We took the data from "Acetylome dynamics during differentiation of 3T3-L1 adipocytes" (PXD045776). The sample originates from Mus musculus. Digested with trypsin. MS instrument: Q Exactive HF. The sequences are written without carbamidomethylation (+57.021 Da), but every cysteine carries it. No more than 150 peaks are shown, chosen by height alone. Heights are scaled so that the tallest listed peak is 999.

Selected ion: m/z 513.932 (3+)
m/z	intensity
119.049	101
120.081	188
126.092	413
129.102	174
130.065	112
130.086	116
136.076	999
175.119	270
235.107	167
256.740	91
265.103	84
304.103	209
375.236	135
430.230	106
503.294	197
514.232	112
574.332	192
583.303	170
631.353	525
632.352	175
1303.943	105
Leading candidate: VPTDK[Acetyl]YYGAQTVR [high, 95%]
Modifications: acetylation on K5 | Theoretical neutral mass: 1538.7729 Da | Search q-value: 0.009 | Taxon: Mus musculus | Neutral mass: 1538.774 Da | Residues whose order the peaks leave open: V1-K5, T11-V12
Fragment annotation: y_1+ (175.119) | y_3+ (375.236) | y_4+ (503.294) | y_5+ (574.332) | y_6+ (631.353) | b_5+ (583.303) | imm(K(ac)-NH3) (126.092) | imm(Y) (136.076) | y_6+ isotope (632.352)